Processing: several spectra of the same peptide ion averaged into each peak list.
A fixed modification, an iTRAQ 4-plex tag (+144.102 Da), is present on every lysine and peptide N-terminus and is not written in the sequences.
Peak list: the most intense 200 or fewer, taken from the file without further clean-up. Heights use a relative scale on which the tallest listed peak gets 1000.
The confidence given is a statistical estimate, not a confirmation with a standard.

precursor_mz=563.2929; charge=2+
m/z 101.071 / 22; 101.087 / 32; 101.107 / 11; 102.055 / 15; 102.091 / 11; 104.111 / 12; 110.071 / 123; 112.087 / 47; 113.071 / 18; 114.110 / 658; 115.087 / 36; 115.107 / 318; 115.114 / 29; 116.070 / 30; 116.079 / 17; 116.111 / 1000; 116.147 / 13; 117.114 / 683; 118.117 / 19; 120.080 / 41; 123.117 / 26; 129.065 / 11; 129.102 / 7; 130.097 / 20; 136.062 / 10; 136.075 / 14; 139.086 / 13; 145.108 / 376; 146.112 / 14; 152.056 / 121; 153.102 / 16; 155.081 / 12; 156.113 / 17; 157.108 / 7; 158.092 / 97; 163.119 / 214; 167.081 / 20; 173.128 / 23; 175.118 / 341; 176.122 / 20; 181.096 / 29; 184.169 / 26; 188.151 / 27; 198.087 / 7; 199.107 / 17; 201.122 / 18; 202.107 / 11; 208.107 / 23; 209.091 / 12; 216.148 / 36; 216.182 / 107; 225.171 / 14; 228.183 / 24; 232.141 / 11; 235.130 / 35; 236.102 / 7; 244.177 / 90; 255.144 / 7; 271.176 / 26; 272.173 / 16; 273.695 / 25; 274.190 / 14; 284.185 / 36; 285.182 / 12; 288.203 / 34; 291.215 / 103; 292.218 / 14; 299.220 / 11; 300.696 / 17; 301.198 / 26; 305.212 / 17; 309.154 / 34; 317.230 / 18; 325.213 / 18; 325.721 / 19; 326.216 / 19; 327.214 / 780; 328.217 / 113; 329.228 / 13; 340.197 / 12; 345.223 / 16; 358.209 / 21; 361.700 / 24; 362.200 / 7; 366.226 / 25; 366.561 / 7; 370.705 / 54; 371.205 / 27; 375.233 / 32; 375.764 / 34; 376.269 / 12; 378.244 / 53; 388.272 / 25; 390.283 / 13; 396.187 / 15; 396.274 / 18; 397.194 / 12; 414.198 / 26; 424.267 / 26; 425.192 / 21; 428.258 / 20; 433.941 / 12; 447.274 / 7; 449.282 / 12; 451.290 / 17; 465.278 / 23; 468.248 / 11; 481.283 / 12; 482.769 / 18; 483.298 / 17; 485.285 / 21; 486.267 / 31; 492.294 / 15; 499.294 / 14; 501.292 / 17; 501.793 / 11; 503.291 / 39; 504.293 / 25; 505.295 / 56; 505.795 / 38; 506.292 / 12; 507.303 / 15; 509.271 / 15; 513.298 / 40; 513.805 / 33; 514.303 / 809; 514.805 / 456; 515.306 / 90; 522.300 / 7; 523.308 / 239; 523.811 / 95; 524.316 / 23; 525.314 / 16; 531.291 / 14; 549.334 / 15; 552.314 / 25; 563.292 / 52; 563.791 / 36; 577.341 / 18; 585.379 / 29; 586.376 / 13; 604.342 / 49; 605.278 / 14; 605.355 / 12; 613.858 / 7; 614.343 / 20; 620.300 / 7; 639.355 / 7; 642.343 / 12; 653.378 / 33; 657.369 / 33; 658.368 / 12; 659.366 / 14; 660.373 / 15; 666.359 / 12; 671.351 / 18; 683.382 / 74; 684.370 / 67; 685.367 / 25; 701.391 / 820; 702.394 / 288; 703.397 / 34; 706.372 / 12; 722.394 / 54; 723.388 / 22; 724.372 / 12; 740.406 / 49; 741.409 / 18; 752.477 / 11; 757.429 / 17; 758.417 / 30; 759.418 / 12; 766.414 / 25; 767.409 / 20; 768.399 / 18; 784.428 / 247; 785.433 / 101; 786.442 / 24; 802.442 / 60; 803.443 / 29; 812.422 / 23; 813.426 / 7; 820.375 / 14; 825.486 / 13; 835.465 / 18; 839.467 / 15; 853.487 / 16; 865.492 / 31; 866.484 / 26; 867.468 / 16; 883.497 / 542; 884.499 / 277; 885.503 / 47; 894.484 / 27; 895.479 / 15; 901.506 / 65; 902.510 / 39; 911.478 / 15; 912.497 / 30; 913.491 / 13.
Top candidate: VT[Phospho]PTQSLR
Reliability: 99%
Intensity explained: 65% | Bond coverage: 7 of 7 | From protein: DNA replication licensing factor MCM4 (Mcm4, P49717) | Protein positions: 18-25 | Taxon: Mus musculus | Order not fixed by the main ion series: none
Matched peaks: Imm-Q = 101.071, Imm-R-NH3 = 112.087, reporter = 114.110, reporter = 115.107, reporter = 115.114, reporter = 116.111, reporter = 117.114, reporter isotope = 118.117, cleaved tag = 145.108, cleaved tag isotope = 146.112, y1-H2O = 157.108, y1-NH3 = 158.092, internal SL-CO = 173.128, y1 = 175.118, y1 isotope = 176.122, internal PT-H2O = 181.096, internal PT = 199.107, internal SL = 201.122, a1 = 216.182, b1 = 244.177, y2-NH3 = 271.176, y2 = 288.203, b2-H3PO4 = 327.214, b2-H3PO4 isotope = 328.217, y3-NH3 = 358.209, y3 = 375.233, internal PTQS = 414.198, b3-H3PO4 = 424.267, b2 = 425.192, y4-H2O = 485.285, y4-NH3 = 486.267, y4 = 503.291, y4 isotope = 504.293, precursor-H3PO4^2 = 514.303, precursor-H3PO4^2 isotope = 514.805, precursor-H3PO4^2 2nd isotope = 515.306, precursor^2 = 563.292, precursor^2 isotope = 563.791, y5 = 604.342, b4-H2O = 605.278, y5 isotope = 605.355, b5-H3PO4 = 653.378, y6-H2O = 683.382, y6-NH3 = 684.370, y6-NH3 isotope = 685.367, y6 = 701.391, y6 isotope = 702.394, y6 2nd isotope = 703.397, b6-H3PO4 = 740.406, b6-H3PO4 isotope = 741.409, y7-H3PO4 = 784.428, y7-H3PO4 isotope = 785.433, y7-H3PO4 2nd isotope = 786.442, b6-H2O = 820.375, b7-H3PO4 = 853.487

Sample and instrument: Source species: Mus musculus. How were the ions fragmented? By HCD.